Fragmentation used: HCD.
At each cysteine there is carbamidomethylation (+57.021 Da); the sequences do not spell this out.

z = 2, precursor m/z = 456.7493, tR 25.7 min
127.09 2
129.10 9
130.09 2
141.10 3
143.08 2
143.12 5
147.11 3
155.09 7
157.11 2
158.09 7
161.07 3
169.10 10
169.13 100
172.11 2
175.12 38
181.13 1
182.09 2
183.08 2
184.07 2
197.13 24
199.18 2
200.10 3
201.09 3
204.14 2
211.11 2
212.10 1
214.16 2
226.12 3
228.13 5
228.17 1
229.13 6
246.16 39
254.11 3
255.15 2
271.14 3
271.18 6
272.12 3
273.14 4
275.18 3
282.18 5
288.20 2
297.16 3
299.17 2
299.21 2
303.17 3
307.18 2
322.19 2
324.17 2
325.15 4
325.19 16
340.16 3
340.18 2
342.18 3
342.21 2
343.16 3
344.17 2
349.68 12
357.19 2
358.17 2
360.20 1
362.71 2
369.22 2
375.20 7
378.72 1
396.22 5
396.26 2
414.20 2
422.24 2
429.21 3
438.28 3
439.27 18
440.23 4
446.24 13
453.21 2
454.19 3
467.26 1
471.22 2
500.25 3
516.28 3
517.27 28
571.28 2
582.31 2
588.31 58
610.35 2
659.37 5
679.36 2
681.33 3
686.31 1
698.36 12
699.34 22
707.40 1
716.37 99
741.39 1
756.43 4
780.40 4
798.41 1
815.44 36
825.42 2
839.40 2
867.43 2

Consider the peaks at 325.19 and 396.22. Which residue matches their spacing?
The gap comes to 71.03. The residue that fits is alanine (A), residue mass 71.04.

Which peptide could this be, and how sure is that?
1. PVQAAAEAR, 99%

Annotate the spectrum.
- 143.08: internal AA
- 157.11: y1-H2O
- 158.09: y1-NH3
- 169.13: a2
- 172.11: internal QA-CO
- 175.12: y1
- 183.08: internal AE-H2O
- 197.13: b2
- 200.10: internal QA
- 201.09: internal AE
- 228.13: internal VQ
- 229.13: y2-NH3
- 246.16: y2
- 254.11: internal AAE-H2O
- 271.14: internal QAA
- 272.12: internal AAE
- 299.17: internal VQA
- 307.18: b3-H2O
- 325.19: b3
- 342.18: internal QAAA
- 343.16: internal AAAE
- 349.68: y7-H2O++
- 357.19: y3-H2O
- 358.17: y3-NH3
- 375.20: y3
- 396.22: b4
- 429.21: y4-NH3
- 439.27: a5
- 446.24: y4
- 467.26: b5
- 500.25: y5-NH3
- 517.27: y5
- 571.28: y6-NH3
- 588.31: y6
- 698.36: y7-H2O
- 699.34: y7-NH3
- 716.37: y7
- 798.41: y8-NH3
- 815.44: y8

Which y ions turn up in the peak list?
y1, y2, y3, y4, y5, y6, y7 and y8.

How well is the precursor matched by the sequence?
The calculated m/z equals 456.7485; accordingly, the error equals +1.7 ppm.

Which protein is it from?
Microtubule-associated protein 6 (MAP6, Q96JE9), residues 205 to 213.